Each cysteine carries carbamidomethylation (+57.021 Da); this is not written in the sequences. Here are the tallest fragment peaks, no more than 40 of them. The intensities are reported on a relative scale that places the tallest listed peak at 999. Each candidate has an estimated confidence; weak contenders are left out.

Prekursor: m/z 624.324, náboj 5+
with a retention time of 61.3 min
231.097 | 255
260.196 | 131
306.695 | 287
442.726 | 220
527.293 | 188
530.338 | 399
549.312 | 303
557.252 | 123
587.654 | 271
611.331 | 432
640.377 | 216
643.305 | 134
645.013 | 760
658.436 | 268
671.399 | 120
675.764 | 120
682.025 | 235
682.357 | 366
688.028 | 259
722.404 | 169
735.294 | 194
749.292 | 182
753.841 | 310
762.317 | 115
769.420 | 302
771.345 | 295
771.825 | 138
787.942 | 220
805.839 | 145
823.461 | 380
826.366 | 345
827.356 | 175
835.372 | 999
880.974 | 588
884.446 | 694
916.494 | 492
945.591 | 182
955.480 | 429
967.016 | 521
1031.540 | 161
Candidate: LQRELEDATETADAMNREVSSLKNKLR, 0.99
PTMs: none; Share of listed intensity explained: 62%; Cleavages seen: 14 of 26; Protein: Myosin-9 (MYH9, P35579); Position in protein: 1896-1922; Measured neutral mass: 3116.584 Da; Order not fixed by the main ion series: L1-E4, M15-V19, S20-L22, N24-R27
Matched peaks:
int(TE) 231.097
b7^2 442.726
b4 527.293
y4 530.338
y14^3 549.312
y15^3 587.654
y16^3 611.331
b5 640.377
y17^3 645.013
y5 658.436
y18^3 688.028
b6 769.420
y13^2 787.942
y14^2 823.461
y15^2 880.974
b7 884.446
y16^2 916.494
y8 945.591
b8 955.480
y17^2 967.016
y18^2 1031.540

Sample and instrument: Derived from Homo sapiens. Experimental condition: clinical group: rheumatoid arthritis; material: CD14+ monocytes; method: LC-MS/MS Q Exactive. Digestion was done with trypsin. Precursors were fragmented using HCD.